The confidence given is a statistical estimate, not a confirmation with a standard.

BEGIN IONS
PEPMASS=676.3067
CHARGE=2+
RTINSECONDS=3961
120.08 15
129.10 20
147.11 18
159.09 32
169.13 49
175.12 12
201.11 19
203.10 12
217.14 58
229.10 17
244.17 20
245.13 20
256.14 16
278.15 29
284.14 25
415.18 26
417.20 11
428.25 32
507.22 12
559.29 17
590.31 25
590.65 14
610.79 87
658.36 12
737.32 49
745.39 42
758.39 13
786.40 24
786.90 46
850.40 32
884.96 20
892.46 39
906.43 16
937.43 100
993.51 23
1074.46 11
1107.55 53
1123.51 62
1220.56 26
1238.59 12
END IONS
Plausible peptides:
#1 MPWSITENDMK	0.99
Chemical formula: C58H90N14O19S2; Calculated mass: 1350.5948 Da; Precursor error: +3.0 ppm
Fragment assignments:
| m/z | ion |
|---|---|
| 937.43 | y8 |
| 610.79 | y10++ |
| 1123.51 | y9 |
| 737.32 | y6 |
| 159.09 | Imm-W |
| 850.40 | y7 |
| 278.15 | y2 |
| 415.18 | b3 |
| 1220.56 | y10 |
| 284.14 | int PW |
| 129.10 | y1-H2O |
| 201.11 | a2 |
| 147.11 | y1 |
| 229.10 | b2 |
| 256.14 | int PW-CO |
| 507.22 | y4 |
| 1074.46 | b9 |

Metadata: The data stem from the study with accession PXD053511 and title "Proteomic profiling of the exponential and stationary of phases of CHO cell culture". Material from Cricetulus griseus was analysed. Sample details: strain: CHO-K1GS (non-antibody producing); material: cell pellet; medium: CD FortiCHO with 4 mM L-glutamine; treatment: cycloheximide before harvest; dose: 100 µg/ml for 5 min; time: 96 h (exponential phase). The digest was prepared with trypsin. The mass spectrometer used was Orbitrap Eclipse, with HCD as the fragmentation method.